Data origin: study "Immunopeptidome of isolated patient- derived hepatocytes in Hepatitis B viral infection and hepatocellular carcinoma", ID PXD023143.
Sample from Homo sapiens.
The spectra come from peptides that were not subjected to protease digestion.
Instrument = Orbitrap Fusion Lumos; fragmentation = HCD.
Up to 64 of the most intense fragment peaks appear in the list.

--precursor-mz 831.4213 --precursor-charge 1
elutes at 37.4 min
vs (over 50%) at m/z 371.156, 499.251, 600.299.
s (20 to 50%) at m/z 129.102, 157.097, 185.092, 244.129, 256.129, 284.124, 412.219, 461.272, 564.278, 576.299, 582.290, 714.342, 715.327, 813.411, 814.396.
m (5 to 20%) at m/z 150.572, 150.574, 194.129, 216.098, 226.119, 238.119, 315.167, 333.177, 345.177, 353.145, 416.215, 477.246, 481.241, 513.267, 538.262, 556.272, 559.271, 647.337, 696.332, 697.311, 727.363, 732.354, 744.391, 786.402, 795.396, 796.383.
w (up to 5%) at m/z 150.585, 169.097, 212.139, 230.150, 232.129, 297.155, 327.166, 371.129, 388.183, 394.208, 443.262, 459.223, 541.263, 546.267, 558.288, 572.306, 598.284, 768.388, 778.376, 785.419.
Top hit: SPADKTNV [0.99]
PTMs: none; Molecular formula: C34H58N10O14; Backbone bonds with an ion: 7 of 7; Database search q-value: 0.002; Taxon: Homo sapiens
Assigned peaks:
| m/z | ion |
|---|---|
| 157.097 | a2 |
| 169.097 | int. PA |
| 185.092 | b2 |
| 212.139 | int. KT-H2O |
| 216.098 | int. TN |
| 230.150 | int. KT |
| 232.129 | y2 |
| 244.129 | int. DK |
| 256.129 | b3 |
| 284.124 | int. PAD |
| 315.167 | y3-H2O |
| 327.166 | int. DKT-H2O |
| 333.177 | y3 |
| 345.177 | int. DKT |
| 353.145 | b4-H2O |
| 371.156 | b4 |
| 412.219 | int. PADK |
| 416.215 | int. ADKT |
| 443.262 | y4-H2O |
| 459.223 | int. DKTN |
| 461.272 | y4 |
| 481.241 | b5-H2O |
| 499.251 | b5 |
| 513.267 | int. PADKT |
| 558.288 | y5-H2O |
| 559.271 | y5-NH3 |
| 572.306 | a6 |
| 576.299 | y5 |
| 582.290 | b6-H2O |
| 600.299 | b6 |
| 647.337 | y6 |
| 696.332 | b7-H2O |
| 697.311 | b7-NH3 |
| 714.342 | b7 |
| 727.363 | y7-NH3 |
| 744.391 | y7 |
| 813.411 | prec-H2O |
| 814.396 | prec-NH3 |